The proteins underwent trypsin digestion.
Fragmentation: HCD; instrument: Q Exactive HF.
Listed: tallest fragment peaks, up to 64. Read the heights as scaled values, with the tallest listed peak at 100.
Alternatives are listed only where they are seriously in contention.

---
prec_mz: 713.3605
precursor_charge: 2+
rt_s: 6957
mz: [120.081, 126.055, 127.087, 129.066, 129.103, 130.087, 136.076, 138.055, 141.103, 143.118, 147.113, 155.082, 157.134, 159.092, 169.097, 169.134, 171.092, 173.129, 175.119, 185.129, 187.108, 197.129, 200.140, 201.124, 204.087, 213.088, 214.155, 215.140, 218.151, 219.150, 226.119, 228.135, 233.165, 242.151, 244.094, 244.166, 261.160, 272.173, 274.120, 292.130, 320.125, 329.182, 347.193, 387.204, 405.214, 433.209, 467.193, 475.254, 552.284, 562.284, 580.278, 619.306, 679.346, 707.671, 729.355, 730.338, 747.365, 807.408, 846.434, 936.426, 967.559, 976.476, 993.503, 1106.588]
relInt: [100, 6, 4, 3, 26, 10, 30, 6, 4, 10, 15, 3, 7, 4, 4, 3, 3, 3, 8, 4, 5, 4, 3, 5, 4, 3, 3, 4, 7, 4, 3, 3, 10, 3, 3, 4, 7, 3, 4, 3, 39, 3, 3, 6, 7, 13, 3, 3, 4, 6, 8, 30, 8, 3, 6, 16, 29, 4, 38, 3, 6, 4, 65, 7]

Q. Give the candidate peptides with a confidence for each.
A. {"GDFIFVQGSQEAK": 0.99}

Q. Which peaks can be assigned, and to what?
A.
mz,ion
120.081,Imm-F
129.103,y1-18
130.087,y1-17
147.113,y1
200.140,y2-18
201.124,y2-17
218.151,y2
228.135,VQ internal
233.165,FI-28 internal
261.160,FI internal
292.130,a3
320.125,b3
329.182,y3-18
347.193,y3
405.214,a4
433.209,b4
475.254,y4
552.284,a5
562.284,y5
580.278,b5
619.306,y6
679.346,b6
729.355,y7-18
730.338,y7-17
747.365,y7
807.408,b7
846.434,y8
976.476,y9-17
993.503,y9
1106.588,y10

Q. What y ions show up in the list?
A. y1, y2, y3, y4, y5, y6, y7, y8, y9 and y10.

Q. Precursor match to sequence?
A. The calculated m/z is 713.3541, so the error is +9.0 ppm.

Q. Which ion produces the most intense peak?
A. m/z 120.081 corresponds to Imm-F, i.e. the immonium ion of phenylalanine.